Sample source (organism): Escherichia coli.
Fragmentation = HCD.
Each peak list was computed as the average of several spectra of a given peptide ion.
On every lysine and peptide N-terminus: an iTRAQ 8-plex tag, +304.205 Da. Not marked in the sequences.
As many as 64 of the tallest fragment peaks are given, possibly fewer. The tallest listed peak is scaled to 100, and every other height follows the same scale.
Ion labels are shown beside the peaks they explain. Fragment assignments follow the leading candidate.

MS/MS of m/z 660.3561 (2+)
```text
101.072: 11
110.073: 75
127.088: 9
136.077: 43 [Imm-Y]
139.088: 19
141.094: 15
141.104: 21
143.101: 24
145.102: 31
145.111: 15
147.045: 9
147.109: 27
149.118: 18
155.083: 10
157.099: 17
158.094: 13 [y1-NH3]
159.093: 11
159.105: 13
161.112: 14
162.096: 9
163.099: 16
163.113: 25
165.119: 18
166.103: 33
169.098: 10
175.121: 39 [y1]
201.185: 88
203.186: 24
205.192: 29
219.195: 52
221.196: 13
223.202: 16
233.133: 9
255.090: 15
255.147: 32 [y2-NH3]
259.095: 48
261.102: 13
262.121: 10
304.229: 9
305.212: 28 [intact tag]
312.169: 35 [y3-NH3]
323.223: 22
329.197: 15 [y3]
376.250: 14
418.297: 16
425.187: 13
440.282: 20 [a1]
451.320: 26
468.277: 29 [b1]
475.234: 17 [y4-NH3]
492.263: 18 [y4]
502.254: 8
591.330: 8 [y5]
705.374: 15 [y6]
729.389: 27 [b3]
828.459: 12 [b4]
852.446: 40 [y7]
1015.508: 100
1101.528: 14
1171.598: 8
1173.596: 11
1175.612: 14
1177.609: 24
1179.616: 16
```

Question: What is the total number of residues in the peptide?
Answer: Length: 8 residues.

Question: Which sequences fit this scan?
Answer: YFNVYGPR
Assignment confidence: confident
Competing matches: none

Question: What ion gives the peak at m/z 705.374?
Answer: mz=705.374; ion=y6; description=the last 6 residues (NVYGPR), charge 1+

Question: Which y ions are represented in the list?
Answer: y1, y3, y4, y5, y6 and y7.

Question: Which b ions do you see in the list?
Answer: b1, b3 and b4.

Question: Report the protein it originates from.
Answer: ADP-L-glycero-D-manno-heptose-6-epimerase (hldD, P67910), residues 167 to 174.